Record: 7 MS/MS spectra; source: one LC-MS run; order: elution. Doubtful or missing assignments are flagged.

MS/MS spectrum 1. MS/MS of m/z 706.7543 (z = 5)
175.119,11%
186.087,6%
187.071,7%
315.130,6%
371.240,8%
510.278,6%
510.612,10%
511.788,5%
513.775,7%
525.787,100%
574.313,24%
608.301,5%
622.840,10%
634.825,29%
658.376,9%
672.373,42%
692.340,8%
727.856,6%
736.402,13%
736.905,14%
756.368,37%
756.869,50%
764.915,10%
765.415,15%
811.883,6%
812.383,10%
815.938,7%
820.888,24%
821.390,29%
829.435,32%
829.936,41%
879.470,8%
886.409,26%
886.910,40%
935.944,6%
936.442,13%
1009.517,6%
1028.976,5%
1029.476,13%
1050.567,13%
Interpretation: [TMTpro]-RPQYSNPPVQGEVMEGADNQGAGEQGRPVR via the M+2 peak
Confidence in the match: 0.98
Elemental formula: C141[13C]7H236N46[15N]2O50S | Bond coverage: 16 of 29 | Protein match: Y-box-binding protein 1 (YBX1, P67809) | Protein's organism: Homo sapiens | Neutral mass: 3528.735 Da (M+2 peak)
Assignments: y1 +R = 175.119, y3 +PV = 371.240, y10^2+ = 513.775, y12^2+ +NQ = 634.825, y13^2+ +D = 692.340, y14^2+ +A = 727.856, y15^2+ +G = 756.368, y16^2+ +E = 820.888, y17^2+ +M = 886.409, y18^2+ +V = 935.944, y20^2+ +GE = 1028.976, b6 = 1050.567, b6^2+ = 525.787, b7^2+ +P = 574.313, b8^2+ +P = 622.840, b9^2+ +V = 672.373, b10^2+ +Q = 736.402, b11^2+ +G = 764.915, b12^2+ +E = 829.435, y10-NH3 = 1009.517, y16-H2O^2+ = 811.883, y16-NH3^2+ = 812.383, internal QG = 186.087, internal GE = 187.071, internal QGE = 315.130, internal PPVQGE = 608.301, b10^2+ isotope = 736.905, y15^2+ isotope = 756.869, b11^2+ isotope = 765.415, y16^2+ isotope = 821.390, b12^2+ isotope = 829.936, y17^2+ isotope = 886.910, y18^2+ isotope = 936.442, y20^2+ isotope = 1029.476

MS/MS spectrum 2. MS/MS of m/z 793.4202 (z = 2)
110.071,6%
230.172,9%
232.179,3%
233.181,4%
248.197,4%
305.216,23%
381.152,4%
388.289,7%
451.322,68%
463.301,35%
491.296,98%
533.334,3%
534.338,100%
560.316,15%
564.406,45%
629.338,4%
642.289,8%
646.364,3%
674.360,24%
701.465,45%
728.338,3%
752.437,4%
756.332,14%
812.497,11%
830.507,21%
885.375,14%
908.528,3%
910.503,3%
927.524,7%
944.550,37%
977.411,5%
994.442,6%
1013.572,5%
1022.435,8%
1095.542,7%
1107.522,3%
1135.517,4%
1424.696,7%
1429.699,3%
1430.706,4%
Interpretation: [TMTpro]-WC[Trioxidation]NEHLK[TMTpro]
Confidence in the match: 0.90
Elemental formula: C57[13C]14H110N14[15N]4O20S | Bond coverage: 6 of 6 | Neutral mass: 1584.826 Da
Assignments: y1 +K[TMTpro] = 451.322, y2 +L = 564.406, y3 +H = 701.465, y4 +E = 830.507, y5 +N = 944.550, y6 +C[Trioxidation] = 1095.542, b1 +[TMTpro]-W = 491.296, b2 +C[Trioxidation] = 642.289, b3 +N = 756.332, b4 +E = 885.375, b5 +H = 1022.435, b6 +L = 1135.517, y4-H2O = 812.497, y5-NH3 = 927.524, a1 = 463.301, a3 = 728.338, a5 = 994.442, a6 = 1107.522, internal NEH = 381.152, imm(H) = 110.071, tag ion = 305.216

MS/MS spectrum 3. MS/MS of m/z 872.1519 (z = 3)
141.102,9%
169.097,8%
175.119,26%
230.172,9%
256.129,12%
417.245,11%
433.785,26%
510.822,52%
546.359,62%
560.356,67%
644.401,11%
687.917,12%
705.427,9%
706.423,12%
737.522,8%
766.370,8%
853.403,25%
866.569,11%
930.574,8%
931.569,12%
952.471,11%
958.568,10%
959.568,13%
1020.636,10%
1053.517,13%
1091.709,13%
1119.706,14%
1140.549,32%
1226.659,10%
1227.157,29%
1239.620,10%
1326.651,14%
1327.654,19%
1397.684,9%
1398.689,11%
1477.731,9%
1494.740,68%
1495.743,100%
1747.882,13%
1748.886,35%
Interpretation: [TMTpro]-K[TMTpro]EPGVPASVSTVSYGELER via the M+1 peak
Confidence in the match: 0.99
Elemental formula: C103[13C]14H191N25[15N]4O37 | Bond coverage: 14 of 18 | Protein match: Isoform 2 of Myosin-14 (MYH14, Q7Z406-2) | Protein's organism: Homo sapiens | Neutral mass: 2613.434 Da (M+1 peak)
Assignments: y1 +R = 175.119, y3 +LE = 417.245, y6 +YGE = 766.370, y7 +S = 853.403, y8 +V = 952.471, y9 +T = 1053.517, y10 +S = 1140.549, y11 +V = 1239.620, y12 +S = 1326.651, y13 +A = 1397.684, y14 +P = 1494.740, y17 +PGV = 1747.882, b1 +[TMTpro]-K[TMTpro] = 737.522, b2 +E = 866.569, b2^2+ = 433.785, b4 +PG = 1020.636, b4^2+ = 510.822, b5 +V = 1119.706, b5^2+ = 560.356, b7^2+ +PA = 644.401, b8^2+ +S = 687.917, y14-NH3 = 1477.731, a5 = 1091.709, internal PA-CO = 141.102, internal PA = 169.097, internal PAS = 256.129, y12 isotope = 1327.654, y13 isotope = 1398.689, y14 isotope = 1495.743, y17 isotope = 1748.886

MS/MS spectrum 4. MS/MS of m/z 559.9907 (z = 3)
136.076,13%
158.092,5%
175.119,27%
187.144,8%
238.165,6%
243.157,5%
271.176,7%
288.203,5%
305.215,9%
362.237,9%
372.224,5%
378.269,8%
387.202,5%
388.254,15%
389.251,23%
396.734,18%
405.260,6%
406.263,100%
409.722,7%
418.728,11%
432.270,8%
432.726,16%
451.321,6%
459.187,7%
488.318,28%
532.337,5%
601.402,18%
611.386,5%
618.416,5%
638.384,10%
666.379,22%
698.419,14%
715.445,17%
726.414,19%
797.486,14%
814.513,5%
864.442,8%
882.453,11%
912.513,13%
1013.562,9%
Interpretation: [TMTpro]-TPYT[Dehydrated]DVNIVTIR
Confidence in the match: 0.65
Not ruled out: [TMTpro]-TPYTD[Dehydrated]VNIVTIR 0.20
Protein match: Isocitrate dehydrogenase [NAD] subunit alpha, mitochondrial (IDH3A, P50213) | Protein's organism: Homo sapiens | Neutral mass: 1676.950 Da
Assignments under the best match: y1 +R = 175.119, y2 +I = 288.203, y3 +T = 389.251, y4 +V = 488.318, y5 +I = 601.402, y6 +N = 715.445, y7 +V = 814.513, b1 +[TMTpro]-T = 406.263, b3 +PY = 666.379, b5 +T[Dehydrated]D = 864.442, y1-NH3 = 158.092, y2-NH3 = 271.176, y3-NH3 = 372.224, y6-NH3 = 698.419, y7-NH3 = 797.486, y8-NH3 = 912.513, a1 = 378.269, a3 = 638.384, internal PYT[Dehydrated]D = 459.187, imm(Y) = 136.076, tag ion = 305.215

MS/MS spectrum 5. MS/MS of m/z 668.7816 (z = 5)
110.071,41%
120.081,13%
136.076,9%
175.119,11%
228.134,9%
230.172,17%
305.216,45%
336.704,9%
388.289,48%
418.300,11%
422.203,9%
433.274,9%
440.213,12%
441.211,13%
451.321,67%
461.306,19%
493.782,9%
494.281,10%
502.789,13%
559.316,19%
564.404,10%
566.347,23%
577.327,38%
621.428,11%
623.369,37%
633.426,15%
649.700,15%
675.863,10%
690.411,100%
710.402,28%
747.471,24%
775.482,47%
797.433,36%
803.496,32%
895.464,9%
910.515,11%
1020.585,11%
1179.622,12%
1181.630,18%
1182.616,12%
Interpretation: [TMTpro]-QGSLINSLK[TMTpro]PSGPTPASGQLSSGDK[TMTpro] via the M+1 peak
Confidence in the match: 0.99
Elemental formula: C126[13C]21H247N33[15N]6O47 | Bond coverage: 12 of 24 | Protein match: Nuclear pore complex protein Nup214 (NUP214, P35658) | Protein's organism: Homo sapiens | Neutral mass: 3338.872 Da (M+1 peak)
Assignments: y1 +K[TMTpro] = 451.321, y2 +D = 566.347, y3 +G = 623.369, y4 +S = 710.402, y5 +S = 797.433, y6 +L = 910.515, y11^2+ = 675.863, y16^2+ = 895.464, b1 +[TMTpro]-Q = 433.274, b3 +GS = 577.327, b4 +L = 690.411, b5 +I = 803.496, b9^2+ = 775.482, b3-H2O = 559.316, internal IN = 228.134, internal PSGPT = 440.213, internal PASGQ = 441.211, internal SLK[TMTpro] = 633.426, internal NSLK[TMTpro] = 747.471, tag ion = 305.216

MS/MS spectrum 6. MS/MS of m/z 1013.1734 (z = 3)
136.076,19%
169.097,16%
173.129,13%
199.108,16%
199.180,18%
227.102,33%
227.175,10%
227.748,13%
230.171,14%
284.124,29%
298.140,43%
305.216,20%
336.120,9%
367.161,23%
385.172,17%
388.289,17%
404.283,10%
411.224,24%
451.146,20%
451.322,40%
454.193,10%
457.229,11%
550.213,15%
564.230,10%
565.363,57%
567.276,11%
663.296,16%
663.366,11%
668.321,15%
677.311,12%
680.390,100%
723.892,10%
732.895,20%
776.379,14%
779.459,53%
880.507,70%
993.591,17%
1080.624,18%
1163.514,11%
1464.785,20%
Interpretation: LIDDYGVEEEPAELPEGTSLTVDNK[TMTpro]
Confidence in the match: 0.99
Elemental formula: C126[13C]7H210N28[15N]2O50 | Bond coverage: 13 of 24 | Protein match: Transcriptional activator protein Pur-alpha (PURA, Q00577) | Protein's organism: Homo sapiens | Neutral mass: 3036.498 Da
Assignments: y1 +K[TMTpro] = 451.322, y2 +N = 565.363, y3 +D = 680.390, y4 +V = 779.459, y5 +T = 880.507, y6 +L = 993.591, y7 +S = 1080.624, y11 = 1464.785, y11^2+ = 732.895, b2 +LI = 227.175, b4 +DD = 457.229, b6 +YG = 677.311, b7 +V = 776.379, b10 +EEE = 1163.514, y3-NH3 = 663.366, y11-H2O^2+ = 723.892, a2 = 199.180, internal PA = 169.097, internal EP-CO = 199.108, internal EP = 227.102, internal PEG = 284.124, internal EPA = 298.140, internal DYG = 336.120, internal PEGT = 385.172, internal PAEL = 411.224, internal DDYG = 451.146, imm(Y) = 136.076, tag ion = 305.216

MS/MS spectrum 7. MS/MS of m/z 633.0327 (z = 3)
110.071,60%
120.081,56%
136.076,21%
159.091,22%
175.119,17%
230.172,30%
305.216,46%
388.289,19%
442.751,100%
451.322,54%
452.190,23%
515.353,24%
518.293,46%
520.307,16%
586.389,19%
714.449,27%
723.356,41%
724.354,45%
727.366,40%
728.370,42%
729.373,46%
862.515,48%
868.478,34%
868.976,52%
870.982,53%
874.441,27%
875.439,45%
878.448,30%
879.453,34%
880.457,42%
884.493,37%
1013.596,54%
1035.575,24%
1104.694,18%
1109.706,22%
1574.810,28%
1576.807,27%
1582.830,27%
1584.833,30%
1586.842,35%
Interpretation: [TMTpro]-PLAQLADPWQK[TMTpro] plus a sodium ion in place of a proton (+21.982 Da), site not determined
Confidence in the match: 0.40
Neutral mass: 1896.076 Da
Assignments: y1 +K[TMTpro] = 451.322, y4 +PWQ = 862.515, b2 +[TMTpro]-PL = 515.353, b3 +A = 586.389, b4 +Q = 714.449, b7 +LAD[Cation:Na] = 1035.575, imm(W) = 159.091, tag ion = 305.216

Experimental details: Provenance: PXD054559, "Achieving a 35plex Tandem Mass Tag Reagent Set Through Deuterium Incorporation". The biological source of the sample is Homo sapiens. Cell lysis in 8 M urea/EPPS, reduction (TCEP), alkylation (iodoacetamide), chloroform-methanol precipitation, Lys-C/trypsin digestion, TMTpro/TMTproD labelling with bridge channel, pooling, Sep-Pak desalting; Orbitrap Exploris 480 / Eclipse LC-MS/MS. Sample details: material: cells. Proteins were digested with trypsin. Note that fragmentation was by HCD.